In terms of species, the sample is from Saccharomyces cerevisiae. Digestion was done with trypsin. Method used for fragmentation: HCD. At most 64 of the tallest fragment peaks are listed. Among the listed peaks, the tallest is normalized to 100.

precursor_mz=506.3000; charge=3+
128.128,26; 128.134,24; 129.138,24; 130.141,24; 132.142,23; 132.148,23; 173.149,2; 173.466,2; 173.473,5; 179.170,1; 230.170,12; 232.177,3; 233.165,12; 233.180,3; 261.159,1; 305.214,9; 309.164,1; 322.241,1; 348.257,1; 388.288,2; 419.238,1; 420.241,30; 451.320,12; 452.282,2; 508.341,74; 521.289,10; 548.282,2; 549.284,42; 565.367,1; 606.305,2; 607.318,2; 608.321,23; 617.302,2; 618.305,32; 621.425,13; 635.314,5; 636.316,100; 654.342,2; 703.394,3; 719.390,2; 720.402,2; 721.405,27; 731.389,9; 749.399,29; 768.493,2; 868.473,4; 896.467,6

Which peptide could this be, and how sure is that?
(itraq8)-DESIFIGK(itraq8), confident

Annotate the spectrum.
b3	636.316
y2	508.341
b2	549.284
b3-H2O	618.305
b1	420.241
b4	749.399
a4	721.405
a3	608.321
y3	621.425
internal IF-CO	233.165
y1	451.320
a2	521.289
b4-H2O	731.389
tag ion	305.214
b5	896.467
a5	868.473
y4	768.493
internal IF	261.159

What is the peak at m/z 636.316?
The peak at m/z 636.316 is b3: the first 3 residues (DES), charge 1+.